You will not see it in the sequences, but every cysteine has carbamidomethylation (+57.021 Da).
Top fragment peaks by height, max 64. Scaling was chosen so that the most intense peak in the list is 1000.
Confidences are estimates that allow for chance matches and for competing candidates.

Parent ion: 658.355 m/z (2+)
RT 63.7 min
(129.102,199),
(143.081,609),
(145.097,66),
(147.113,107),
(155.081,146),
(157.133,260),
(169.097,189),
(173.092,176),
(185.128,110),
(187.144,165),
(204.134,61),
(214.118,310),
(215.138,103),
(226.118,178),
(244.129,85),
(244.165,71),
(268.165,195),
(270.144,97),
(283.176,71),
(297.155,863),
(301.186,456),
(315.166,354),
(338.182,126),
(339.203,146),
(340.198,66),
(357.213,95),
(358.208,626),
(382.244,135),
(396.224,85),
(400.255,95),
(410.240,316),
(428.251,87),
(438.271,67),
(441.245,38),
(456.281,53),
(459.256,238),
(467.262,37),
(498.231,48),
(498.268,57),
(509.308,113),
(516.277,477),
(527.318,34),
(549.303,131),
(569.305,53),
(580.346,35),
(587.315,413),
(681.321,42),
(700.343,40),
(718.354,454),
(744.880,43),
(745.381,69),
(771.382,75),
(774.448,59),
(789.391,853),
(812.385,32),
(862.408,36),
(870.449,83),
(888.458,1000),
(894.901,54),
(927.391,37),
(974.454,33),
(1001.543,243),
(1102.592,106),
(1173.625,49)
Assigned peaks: 147.113: y1 +K | 204.134: y2 +G | 301.186: y3 +P | 358.208: y4 +G | 459.256: y5 +T | 516.277: y6 +G | 587.315: y7 +A | 718.354: y8 +M | 789.391: y9 +A | 888.458: y10 +V | 1001.543: y11 +I | 1102.592: y12 +T | 1173.625: y13 +A | 143.081: b2 +AA | 214.118: b3 +A | 315.166: b4 +T | 428.251: b5 +I | 527.318: b6 +V | 129.102: y1-H2O | 283.176: y3-H2O | 340.198: y4-H2O | 441.245: y5-H2O | 498.268: y6-H2O | 569.305: y7-H2O | 700.343: y8-H2O | 771.382: y9-H2O | 870.449: y10-H2O | 297.155: b4-H2O | 410.240: b5-H2O | 509.308: b6-H2O | 580.346: b7-H2O | 400.255: a5 | 145.097: internal-AT-CO | 155.081: internal-GP | 173.092: internal-AT | 187.144: internal-TI-CO | 215.138: internal-TI | 226.118: internal-AAT-H2O | 244.129: internal-AAT | 357.213: internal-AATI
First choice: AAATIVAMAGTGPGK (confidence 0.99)
Modifications: none | Molecular formula: C56H98N16O18S | Intensity explained: 82% | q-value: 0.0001 | Source protein: Volume-regulated anion channel subunit LRRC8E (LRRC8E, Q6NSJ5) | Organism: Homo sapiens | Measured neutral mass: 1314.695 Da

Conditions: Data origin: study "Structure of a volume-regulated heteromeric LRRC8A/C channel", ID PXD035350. The study covers Homo sapiens and Mus musculus. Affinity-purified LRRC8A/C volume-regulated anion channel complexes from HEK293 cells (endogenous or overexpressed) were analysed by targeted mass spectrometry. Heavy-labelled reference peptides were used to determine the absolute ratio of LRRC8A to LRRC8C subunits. enzyme=trypsin. Spectra from Orbitrap Exploris 480.